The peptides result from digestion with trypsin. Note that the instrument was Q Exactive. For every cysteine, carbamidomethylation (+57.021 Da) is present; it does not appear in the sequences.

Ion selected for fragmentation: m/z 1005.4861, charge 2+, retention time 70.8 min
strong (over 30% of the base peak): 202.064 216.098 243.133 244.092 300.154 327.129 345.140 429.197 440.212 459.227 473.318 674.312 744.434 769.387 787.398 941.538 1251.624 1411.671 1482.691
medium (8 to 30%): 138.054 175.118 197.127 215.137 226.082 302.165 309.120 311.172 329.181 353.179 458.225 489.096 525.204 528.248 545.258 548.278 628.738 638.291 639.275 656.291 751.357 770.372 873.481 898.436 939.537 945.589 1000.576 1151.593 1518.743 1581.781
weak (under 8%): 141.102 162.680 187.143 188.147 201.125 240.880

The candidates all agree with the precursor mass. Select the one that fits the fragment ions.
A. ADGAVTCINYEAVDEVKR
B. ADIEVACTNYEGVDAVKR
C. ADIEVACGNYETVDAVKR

B = ADIEVACTNYEGVDAVKR. Looking at matched b and y ions, we get 2 for A, 10 for B and 8 for C.

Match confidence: near certain
Fragment matches: {"y1": 175.118, "b3": 300.154, "b4": 429.197, "y4": 473.318, "y7": 744.434, "y8": 873.481, "y11": 1251.624, "y12": 1411.671, "y13": 1482.691, "y14": 1581.781}